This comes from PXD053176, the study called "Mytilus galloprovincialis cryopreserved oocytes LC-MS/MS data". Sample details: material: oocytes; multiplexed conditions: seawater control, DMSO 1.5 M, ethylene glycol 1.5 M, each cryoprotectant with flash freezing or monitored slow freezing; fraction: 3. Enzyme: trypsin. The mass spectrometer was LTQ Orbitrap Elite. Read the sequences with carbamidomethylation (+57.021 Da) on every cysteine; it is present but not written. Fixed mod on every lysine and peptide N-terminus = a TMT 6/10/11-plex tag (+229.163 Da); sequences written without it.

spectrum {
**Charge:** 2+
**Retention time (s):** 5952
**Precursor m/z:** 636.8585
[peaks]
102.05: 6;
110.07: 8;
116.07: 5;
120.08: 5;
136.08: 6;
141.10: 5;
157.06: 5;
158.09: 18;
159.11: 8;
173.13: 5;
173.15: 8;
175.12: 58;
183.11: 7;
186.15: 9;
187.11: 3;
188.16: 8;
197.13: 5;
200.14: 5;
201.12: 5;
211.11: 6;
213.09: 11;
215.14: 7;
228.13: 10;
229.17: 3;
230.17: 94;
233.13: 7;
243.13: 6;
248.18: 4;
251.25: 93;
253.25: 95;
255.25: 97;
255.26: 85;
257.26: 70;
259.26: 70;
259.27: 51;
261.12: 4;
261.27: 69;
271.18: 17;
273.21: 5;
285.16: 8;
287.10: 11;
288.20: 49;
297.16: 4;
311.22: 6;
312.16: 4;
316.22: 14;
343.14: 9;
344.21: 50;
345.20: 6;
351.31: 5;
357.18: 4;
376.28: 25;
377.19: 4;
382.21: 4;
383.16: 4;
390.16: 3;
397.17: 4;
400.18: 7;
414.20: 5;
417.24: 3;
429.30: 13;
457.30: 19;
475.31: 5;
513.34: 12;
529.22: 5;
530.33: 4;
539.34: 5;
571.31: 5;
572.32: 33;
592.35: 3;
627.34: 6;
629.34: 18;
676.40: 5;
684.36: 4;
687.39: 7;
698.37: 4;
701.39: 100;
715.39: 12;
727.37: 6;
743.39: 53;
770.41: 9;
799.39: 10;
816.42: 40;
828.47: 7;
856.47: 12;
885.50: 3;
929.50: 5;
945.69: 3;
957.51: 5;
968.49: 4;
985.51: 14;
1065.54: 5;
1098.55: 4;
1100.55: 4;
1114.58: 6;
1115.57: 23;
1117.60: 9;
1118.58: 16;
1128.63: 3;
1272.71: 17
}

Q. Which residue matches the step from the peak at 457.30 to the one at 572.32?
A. The gap is 115.02, which matches asparagine (N) with deamidation, residue mass 115.03.

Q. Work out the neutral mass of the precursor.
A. With 1.00728 as the proton mass, (m/z − 1.00728) × 2 = 1271.702 Da.

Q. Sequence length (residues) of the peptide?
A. 9 residues long.

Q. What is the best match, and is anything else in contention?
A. NIN[Deamidated]GNLELR - very strong, 99%

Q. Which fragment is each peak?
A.
102.05	immonium E
158.09	y1-NH3
175.12	y1
230.17	whole tag
271.18	y2-NH3
285.16	internal GNL
287.10	internal N[Deamidated]GN
288.20	y2
316.22	a1
344.21	b1
357.18	internal NLE
400.18	internal IN[Deamidated]GN
414.20	internal GNLE
417.24	y3
429.30	a2
457.30	b2
530.33	y4
572.32	b3
627.34	y5-NH3
629.34	b4
684.36	y6-NH3
701.39	y6
715.39	a5
743.39	b5
799.39	y7-NH3
816.42	y7
828.47	a6
856.47	b6
929.50	y8
968.49	b7-NH3
985.51	b7
1272.71	prec

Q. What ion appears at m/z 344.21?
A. Identity of m/z 344.21: b1 - the first residue (N), charge 1+.